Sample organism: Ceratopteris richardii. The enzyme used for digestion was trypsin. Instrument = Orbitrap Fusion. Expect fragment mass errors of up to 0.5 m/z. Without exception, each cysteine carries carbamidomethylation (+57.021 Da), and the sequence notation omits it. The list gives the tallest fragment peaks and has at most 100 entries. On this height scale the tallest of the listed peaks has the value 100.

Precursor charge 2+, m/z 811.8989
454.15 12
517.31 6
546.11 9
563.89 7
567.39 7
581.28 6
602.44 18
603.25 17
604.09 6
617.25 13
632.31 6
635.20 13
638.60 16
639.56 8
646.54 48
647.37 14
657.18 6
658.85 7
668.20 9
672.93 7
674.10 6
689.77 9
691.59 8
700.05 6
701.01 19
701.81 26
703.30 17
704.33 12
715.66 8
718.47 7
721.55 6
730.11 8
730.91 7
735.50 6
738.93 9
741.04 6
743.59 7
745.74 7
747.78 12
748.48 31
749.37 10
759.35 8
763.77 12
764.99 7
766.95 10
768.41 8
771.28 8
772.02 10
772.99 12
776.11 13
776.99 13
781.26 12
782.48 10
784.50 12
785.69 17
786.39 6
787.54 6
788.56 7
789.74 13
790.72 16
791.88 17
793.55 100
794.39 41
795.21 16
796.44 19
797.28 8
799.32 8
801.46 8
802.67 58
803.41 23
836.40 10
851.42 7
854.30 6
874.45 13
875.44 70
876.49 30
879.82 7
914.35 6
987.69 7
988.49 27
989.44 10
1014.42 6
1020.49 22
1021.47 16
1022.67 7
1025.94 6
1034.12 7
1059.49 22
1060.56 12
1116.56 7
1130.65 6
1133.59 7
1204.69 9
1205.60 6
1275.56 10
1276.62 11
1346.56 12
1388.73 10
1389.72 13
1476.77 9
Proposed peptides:
1. YLSEAALGDAN[Deamidated]ADAIK [0.98]
PTMs: deamidation on N11; Molecular formula: C70H111N17O27; Theoretical neutral mass: 1621.7835 Da; Error: -0.2 ppm; Intensity explained: 27%; Bonds covered: 8 of 15; Residues whose order the peaks leave open: Y1-E4, G8-D9, A12-I15
Ions assigned:
mz,ion
517.31,y5
617.25,b6-H2O
632.31,y6
635.20,b6
703.30,y7
748.48,b7
749.37,b7 13C
802.67,p-H2O^2
875.44,y9
876.49,y9 13C
988.49,y10
989.44,y10 13C
1059.49,y11
1060.56,y11 13C
1130.65,y12
1275.56,b13-NH3
1346.56,y14 or b14-NH3
1476.77,b15